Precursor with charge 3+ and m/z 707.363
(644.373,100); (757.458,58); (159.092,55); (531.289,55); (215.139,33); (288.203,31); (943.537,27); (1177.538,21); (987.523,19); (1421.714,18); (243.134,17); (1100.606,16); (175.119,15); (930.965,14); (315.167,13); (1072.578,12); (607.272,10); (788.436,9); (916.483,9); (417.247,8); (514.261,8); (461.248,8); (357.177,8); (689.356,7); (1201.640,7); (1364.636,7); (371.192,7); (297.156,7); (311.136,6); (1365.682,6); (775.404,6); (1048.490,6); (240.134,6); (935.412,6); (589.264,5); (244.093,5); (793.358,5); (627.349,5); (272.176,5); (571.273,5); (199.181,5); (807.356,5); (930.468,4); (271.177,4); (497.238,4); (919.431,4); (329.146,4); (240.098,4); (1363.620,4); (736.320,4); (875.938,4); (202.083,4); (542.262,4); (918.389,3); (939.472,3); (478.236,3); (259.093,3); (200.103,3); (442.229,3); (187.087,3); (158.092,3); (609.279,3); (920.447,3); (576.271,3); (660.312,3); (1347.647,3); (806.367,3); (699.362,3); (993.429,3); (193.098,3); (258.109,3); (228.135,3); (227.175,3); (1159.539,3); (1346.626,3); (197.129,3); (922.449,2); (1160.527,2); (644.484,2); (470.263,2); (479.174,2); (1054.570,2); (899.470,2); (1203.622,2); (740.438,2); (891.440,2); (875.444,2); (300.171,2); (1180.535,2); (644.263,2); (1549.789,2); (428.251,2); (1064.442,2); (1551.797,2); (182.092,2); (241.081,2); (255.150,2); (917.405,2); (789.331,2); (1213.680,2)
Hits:
1. LEQAEKGYEEWLLNEIR, 0.99
Modifications: none
Elemental formula: C95H146N24O31
Monoisotopic mass: 2119.0586 Da
Matched peaks: {"158.092": "y(1)-NH3", "159.092": "imm(W)", "175.119": "y(1)", "199.181": "int(LL-CO)", "200.103": "int(QA)", "215.139": "a(2)", "227.175": "int(LL)", "228.135": "int(LN)", "240.098": "int(EQ-H2O)", "241.081": "int(EE-H2O)", "243.134": "b(2)", "244.093": "int(NE)", "258.109": "int(EQ)", "259.093": "int(EE)", "271.177": "y(2)-NH3", "272.176": "int(WL-CO)", "288.203": "y(2)", "300.171": "int(WL)", "311.136": "int(EQA-H2O)", "329.146": "int(EQA)", "357.177": "int(LNE)", "371.192": "b(3)", "417.247": "y(3)", "442.229": "b(4)", "470.263": "int(LLNE)", "479.174": "int(GYEE)", "514.261": "y(4)-NH3", "531.289": "y(4)", "571.273": "b(5)", "627.349": "y(5)-NH3", "644.373": "y(5)", "699.362": "b(6)", "757.458": "y(6)", "775.404": "y(12)++", "875.444": "y(14)++", "875.938": "y(14)++ isotope", "930.468": "y(15)-H2O++", "930.965": "y(15)-NH3++", "939.472": "y(15)++", "943.537": "y(7)", "1048.490": "b(9)", "1054.570": "y(8)-H2O", "1072.578": "y(8)", "1177.538": "b(10)", "1347.647": "y(10)-NH3", "1363.620": "b(11)", "1421.714": "y(11)", "1549.789": "y(12)"}
Apparently also in the isolation window: NSILAQVLDQSAR, charge 2, m/z 707.89; its peaks: b(2) 202.083, b(3) 315.167, b(4) 428.251, y(4) 461.248, y(5) 576.271, y(6) 689.356, y(8) 916.483, y(9) 987.523, y(10) 1100.606

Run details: Sample organism: Sus scrofa domesticus. Proteins were proteolysed with trypsin. The peptide ions were fragmented by HCD; the mass spectrometer was Q Exactive HF.